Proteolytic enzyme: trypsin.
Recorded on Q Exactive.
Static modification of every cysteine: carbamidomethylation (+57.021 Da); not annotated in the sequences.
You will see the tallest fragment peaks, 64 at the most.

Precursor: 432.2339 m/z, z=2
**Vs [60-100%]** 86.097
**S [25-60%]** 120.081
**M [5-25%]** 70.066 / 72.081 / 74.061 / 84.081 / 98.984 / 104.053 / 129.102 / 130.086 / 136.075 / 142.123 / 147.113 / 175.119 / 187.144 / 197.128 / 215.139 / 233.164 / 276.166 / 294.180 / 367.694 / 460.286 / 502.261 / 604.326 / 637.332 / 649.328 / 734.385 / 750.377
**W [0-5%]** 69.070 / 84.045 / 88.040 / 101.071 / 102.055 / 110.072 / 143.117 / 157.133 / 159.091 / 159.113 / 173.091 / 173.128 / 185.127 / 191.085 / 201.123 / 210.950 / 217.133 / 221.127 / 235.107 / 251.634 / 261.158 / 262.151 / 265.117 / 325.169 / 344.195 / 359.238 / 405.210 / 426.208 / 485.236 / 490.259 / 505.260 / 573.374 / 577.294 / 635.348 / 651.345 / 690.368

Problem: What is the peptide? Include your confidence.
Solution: ITFPETR
Conf.: 0.99
Also possible: none

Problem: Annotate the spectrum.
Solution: 86.097 immonium L/I; 120.081 immonium F; 502.261 y4; 70.066 immonium P; 187.144 a2; 649.328 y5; 276.166 y2; 74.061 immonium T; 750.377 y6; 215.139 b2; 175.119 y1; 197.128 b2-H2O; 251.634 y4(2+); 102.055 immonium E; 84.045 immonium E-H2O; 485.236 y4-NH3; 325.169 y5(2+); 344.195 b3-H2O; 405.210 y3

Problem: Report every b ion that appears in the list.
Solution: b2.

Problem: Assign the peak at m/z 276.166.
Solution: m/z 276.166, ion y2, the last 2 residues (TR), charge 1+.

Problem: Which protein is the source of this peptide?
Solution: DUF7640 domain-containing protein (THAPSDRAFT_8219, B8C8R2, Thalassiosira pseudonana), residues 438 to 444.